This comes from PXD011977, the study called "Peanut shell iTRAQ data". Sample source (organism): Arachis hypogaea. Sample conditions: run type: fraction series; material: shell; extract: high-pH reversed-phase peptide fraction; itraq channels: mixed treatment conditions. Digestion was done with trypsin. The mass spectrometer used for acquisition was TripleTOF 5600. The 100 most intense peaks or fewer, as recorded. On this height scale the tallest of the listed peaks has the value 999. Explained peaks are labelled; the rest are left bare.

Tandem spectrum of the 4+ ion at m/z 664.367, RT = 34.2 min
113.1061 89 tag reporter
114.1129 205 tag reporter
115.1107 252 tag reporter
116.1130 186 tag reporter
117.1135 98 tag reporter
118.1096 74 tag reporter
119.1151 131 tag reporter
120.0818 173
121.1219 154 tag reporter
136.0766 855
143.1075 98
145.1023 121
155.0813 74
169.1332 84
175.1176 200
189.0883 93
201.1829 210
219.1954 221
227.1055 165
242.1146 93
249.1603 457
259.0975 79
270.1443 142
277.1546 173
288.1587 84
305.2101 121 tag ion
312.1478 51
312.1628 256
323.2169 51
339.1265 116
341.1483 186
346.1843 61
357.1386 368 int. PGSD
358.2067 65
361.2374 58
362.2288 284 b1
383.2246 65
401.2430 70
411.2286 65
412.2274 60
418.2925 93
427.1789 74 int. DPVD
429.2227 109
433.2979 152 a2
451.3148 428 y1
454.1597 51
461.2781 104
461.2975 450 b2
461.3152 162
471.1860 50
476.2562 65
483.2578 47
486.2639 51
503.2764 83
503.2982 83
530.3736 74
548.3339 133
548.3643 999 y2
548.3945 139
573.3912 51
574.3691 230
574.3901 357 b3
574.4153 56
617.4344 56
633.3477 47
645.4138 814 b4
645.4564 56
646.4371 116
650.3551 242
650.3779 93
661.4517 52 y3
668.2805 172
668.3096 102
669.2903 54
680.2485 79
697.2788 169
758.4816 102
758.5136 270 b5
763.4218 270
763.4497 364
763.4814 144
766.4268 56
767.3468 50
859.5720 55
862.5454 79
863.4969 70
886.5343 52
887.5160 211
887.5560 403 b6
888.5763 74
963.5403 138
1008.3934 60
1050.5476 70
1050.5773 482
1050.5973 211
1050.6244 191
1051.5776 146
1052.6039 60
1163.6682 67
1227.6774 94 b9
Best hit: [+304.2054]-GVLALEPENPGSDPVDVIPK[+304.2054], probability 99%
Modifications: an iTRAQ 8-plex tag on the N-terminus and an iTRAQ 8-plex tag on K20 | Chemical formula: C105[13C]14H196N28[15N]2O37 | Share of listed intensity explained: 37% | Backbone bonds with an ion: 10 of 19 | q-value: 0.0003 | Protein match: Dipeptidylpeptidase IV N-terminal domain-containing protein (Ahy_A01g004744, A0A445EX19) | Protein positions: 122-141 | Precursor neutral mass: 2653.439 Da